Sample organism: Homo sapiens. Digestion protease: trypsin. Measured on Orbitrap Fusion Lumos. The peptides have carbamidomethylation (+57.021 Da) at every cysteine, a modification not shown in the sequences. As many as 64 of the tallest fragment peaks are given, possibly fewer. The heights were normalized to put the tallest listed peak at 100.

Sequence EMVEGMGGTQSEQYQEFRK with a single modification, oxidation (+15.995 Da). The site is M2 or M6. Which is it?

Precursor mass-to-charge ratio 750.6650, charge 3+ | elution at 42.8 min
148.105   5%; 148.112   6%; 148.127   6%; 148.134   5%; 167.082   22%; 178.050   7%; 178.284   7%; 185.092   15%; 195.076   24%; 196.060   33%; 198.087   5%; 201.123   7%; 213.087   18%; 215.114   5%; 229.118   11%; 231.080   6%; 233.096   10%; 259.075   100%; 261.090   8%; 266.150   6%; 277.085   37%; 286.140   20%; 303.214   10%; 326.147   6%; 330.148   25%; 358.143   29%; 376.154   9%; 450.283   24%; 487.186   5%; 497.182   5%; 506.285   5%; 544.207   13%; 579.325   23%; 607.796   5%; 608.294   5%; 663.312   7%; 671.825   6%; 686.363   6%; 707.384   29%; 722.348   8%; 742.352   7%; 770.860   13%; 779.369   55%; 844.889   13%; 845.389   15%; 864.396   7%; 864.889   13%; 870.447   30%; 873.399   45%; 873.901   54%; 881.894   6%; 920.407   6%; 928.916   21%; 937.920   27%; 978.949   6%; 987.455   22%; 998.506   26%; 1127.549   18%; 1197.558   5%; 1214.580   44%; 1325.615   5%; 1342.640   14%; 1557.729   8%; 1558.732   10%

Judged by b2+ at 277.085, y15++ at 873.399 and y16++ at 937.920, the fit is to M2 and not to M6. Site = M2; peptide = EM[Oxidation]VEGMGGTQSEQYQEFRK.

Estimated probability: 0.99
Interpreted peaks: b2-H2O+ (259.075); y13++ (779.369); y15++ 13C (873.901); y15++ (873.399); y9+ (1214.580); b2+ (277.085); y6+ (870.447); y5+ (707.384); b3-H2O+ (358.143); y16++ (937.920); y7+ (998.506); y3+ (450.283); y4+ (579.325); y17++ (987.455); y16-H2O++ (928.916); int VEG (286.140); y8+ (1127.549); b2-CH4SO+ (213.087); y14++ 13C (845.389); y10+ (1342.640); y14++ (844.889); b5-H2O+ (544.207); y15-NH3++ (864.889); y13-NH3++ (770.860); int VE (229.118); y13+ 13C (1558.732); y2+ (303.214); b3+ (376.154); y13+ (1557.729); y11++ (722.348); int VE-CO (201.123); y10-NH3++ (663.312); y15-H2O++ (864.396); y17-NH3++ (978.949); y10++ (671.825); y9-NH3+ (1197.558); b4-H2O+ (487.186); y10-NH3+ (1325.615); y9++ 13C (608.294); y9++ (607.796)